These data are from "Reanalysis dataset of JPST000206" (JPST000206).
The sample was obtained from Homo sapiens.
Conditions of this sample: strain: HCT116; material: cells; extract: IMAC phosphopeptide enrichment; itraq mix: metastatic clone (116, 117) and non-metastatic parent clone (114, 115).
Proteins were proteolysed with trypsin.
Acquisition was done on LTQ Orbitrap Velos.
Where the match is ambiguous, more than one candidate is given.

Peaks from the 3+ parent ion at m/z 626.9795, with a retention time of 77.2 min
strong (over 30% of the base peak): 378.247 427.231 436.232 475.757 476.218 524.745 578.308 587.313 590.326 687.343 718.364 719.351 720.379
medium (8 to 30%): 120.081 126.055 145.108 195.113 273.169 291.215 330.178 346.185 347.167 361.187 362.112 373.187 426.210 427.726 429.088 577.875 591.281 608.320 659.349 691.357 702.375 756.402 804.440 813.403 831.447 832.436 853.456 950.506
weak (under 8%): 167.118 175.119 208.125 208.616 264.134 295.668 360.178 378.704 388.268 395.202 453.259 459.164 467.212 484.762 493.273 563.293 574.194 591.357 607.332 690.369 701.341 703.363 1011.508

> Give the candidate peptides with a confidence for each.
(itraq4)-NSPFQIPPPS(ph)PDSK(itraq4) (prob. 0.99)

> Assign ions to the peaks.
{"291.215": "y1", "378.247": "y2", "493.273": "y3", "590.326": "y4", "295.668": "y4^2", "476.218": "y7^2", "524.745": "y8^2", "346.185": "b2", "718.364": "b5", "831.447": "b6", "659.349": "y5-98", "330.178": "y5-98^2", "756.402": "y6-98", "378.704": "y6-98^2", "853.456": "y7-98", "427.231": "y7-98^2", "467.212": "y7-18^2", "950.506": "y8-98", "475.757": "y8-98^2", "426.210": "b3-17", "701.341": "b5-17", "690.369": "a5", "167.118": "internal PP-28", "195.113": "internal PP", "362.112": "internal PPS(ph)", "373.187": "internal PFQ", "459.164": "internal PPPS(ph)", "574.194": "internal PPS(ph)PD", "120.081": "imm F", "145.108": "intact tag"}

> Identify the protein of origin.
Liprin-beta-1 (PPFIBP1, Q86W92), residues 570 to 583.

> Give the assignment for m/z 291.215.
m/z 291.215 is assigned as y1, that is, the last residue (K), charge 1+.

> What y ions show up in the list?
y1, y2, y3, y4, y7 and y8.

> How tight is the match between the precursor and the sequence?
Error in ppm: -0.1 (calculated m/z 626.9795).